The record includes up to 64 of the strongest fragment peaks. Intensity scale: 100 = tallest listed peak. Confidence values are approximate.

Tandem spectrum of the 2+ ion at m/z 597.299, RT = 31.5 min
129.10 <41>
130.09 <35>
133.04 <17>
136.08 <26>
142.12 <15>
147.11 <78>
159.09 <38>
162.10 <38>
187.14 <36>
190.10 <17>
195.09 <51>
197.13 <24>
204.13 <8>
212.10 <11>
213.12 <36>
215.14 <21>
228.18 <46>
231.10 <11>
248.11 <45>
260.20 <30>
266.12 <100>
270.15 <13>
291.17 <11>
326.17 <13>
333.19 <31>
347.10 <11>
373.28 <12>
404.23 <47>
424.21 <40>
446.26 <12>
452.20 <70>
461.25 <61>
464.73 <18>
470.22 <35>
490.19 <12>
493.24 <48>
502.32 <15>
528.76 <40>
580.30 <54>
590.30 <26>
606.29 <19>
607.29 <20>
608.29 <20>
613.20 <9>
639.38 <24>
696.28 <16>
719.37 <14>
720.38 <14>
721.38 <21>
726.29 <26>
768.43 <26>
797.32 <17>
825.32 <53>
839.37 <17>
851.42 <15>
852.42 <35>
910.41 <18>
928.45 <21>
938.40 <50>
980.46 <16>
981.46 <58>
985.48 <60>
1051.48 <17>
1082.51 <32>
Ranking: {"LTEMIC[+57.0215]GELK": 0.90}
Chemical formula: C50H88N12O17S2 | Matched intensity: 18% | Cleavages seen: 6 of 9 | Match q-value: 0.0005 | Protein: Serine peptidase inhibitor, Kunitz type 4 (SPINT4, A0A5F5PRM3) | Residues: 29-38 | Species: Equus caballus | Observed mass: 1192.583 Da | Residues the ladder does not order: L1-T2, E3-M4, G7-E8
Assignments:
m/z 129.10: y1-H2O
m/z 130.09: y1-NH3
m/z 133.04: imm. C(cam)
m/z 147.11: y1
m/z 187.14: a2
m/z 197.13: b2-H2O
m/z 215.14: b2
m/z 260.20: y2
m/z 326.17: b3-H2O
m/z 446.26: y4
m/z 606.29: y5
m/z 719.37: y6

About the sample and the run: The specimen is from Equus caballus. The sample: material: spermatozoa (semen pellet). Proteins were digested with trypsin. Data were collected with HCD fragmentation on Q Exactive HF.